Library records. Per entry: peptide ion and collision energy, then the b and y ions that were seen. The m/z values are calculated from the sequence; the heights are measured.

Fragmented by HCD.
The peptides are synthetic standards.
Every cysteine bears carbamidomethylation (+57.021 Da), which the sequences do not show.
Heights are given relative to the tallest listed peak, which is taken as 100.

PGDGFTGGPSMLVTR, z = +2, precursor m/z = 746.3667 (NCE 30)
155.081	10	b(2)
175.119	13	y(1)
270.108	41	b(3)
276.167	12	y(2)
327.130	25	b(4)
375.235	10	y(3)
474.198	24	b(5)
488.319	8	y(4)
509.771	2	y(10)^2
575.246	9	b(6)
619.360	4	y(5)
632.267	4	b(7)
697.840	2	y(14)^2
706.392	2	y(6)
803.444	35	y(7)
860.466	33	y(8)
917.487	94	y(9)
1004.414	2	b(11)
1018.535	100	y(10)
1117.498	4	b(12)
1165.603	17	y(11)
1216.567	2	b(13)
1222.625	18	y(12)
1337.652	9	y(13)
1394.673	21	y(14)

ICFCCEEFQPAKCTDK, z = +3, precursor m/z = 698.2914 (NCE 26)
147.113	1	y(1)
274.122	27	b(2)
410.205	5	y(7)^2
421.190	3	b(3)
523.218	3	y(4)
547.769	2	y(9)^2
581.221	1	b(4)
612.290	2	y(10)^2
651.313	2	y(5)
676.811	3	y(11)^2
722.350	1	y(6)
756.827	10	y(12)^2
819.403	26	y(7)
836.842	28	y(13)^2
870.294	1	b(6)
910.376	100	y(14)^2
947.461	2	y(8)
990.391	37	y(15)^2
999.337	5	b(7)
1094.530	3	y(9)
1223.573	2	y(10)

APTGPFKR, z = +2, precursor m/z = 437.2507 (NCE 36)
169.097	14	b(2)
175.119	29	y(1)
270.145	2	b(3)
274.171	12	y(4)^2
302.682	11	y(5)^2
303.214	4	y(2)
327.166	1	b(4)
353.206	8	y(6)^2
401.732	21	y(7)^2
450.282	8	y(3)
547.335	24	y(4)
604.357	72	y(5)
705.404	100	y(6)
802.457	10	y(7)

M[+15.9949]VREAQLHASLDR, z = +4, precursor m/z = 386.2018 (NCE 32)
175.119	51	y(1)
290.146	21	y(2)
349.683	32	y(6)^2
366.179	2	b(6)^2
403.230	28	y(3)
406.225	8	y(7)^2
422.721	9	b(7)^2
432.565	6	y(11)^3
465.588	6	y(12)^3
490.262	89	y(4)
561.299	100	y(5)
698.358	24	y(6)
811.442	3	y(7)

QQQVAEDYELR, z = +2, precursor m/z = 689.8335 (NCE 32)
175.119	14	y(1)
257.124	22	b(2)
288.203	25	y(2)
385.183	8	b(3)
417.246	6	y(3)
484.251	1	b(4)
580.309	35	y(4)
695.336	25	y(5)
824.378	35	y(6)
895.416	100	y(7)
994.484	39	y(8)
1122.543	34	y(9)
1250.601	1	y(10)

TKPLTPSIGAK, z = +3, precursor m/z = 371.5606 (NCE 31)
147.113	39	y(1)
218.150	17	y(2)
230.150	15	b(2)
275.171	91	y(3)
286.674	49	y(6)^2
319.697	1	b(6)^2
327.203	7	b(3)
388.255	47	y(4)
440.287	16	b(4)
475.287	86	y(5)
541.334	4	b(5)
572.340	100	y(6)
673.388	4	y(7)

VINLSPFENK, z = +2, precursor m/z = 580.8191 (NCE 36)
147.113	5	y(1)
213.160	41	b(2)
261.156	30	y(2)
317.663	3	y(5)^2
327.203	38	b(3)
390.198	19	y(3)
440.287	3	b(4)
537.267	12	y(4)
634.320	100	y(5)
721.352	54	y(6)
834.436	16	y(7)
948.479	43	y(8)
1061.563	3	y(9)

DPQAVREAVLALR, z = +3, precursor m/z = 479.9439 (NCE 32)
213.087	10	b(2)
288.203	2	y(2)
341.146	6	b(3)
359.240	37	y(3)
398.701	20	b(7)^2
464.290	3	y(8)^2
472.324	7	y(4)
513.825	5	y(9)^2
549.343	76	y(10)^2
613.372	100	y(11)^2
642.430	18	y(6)
661.899	15	y(12)^2
796.395	27	b(7)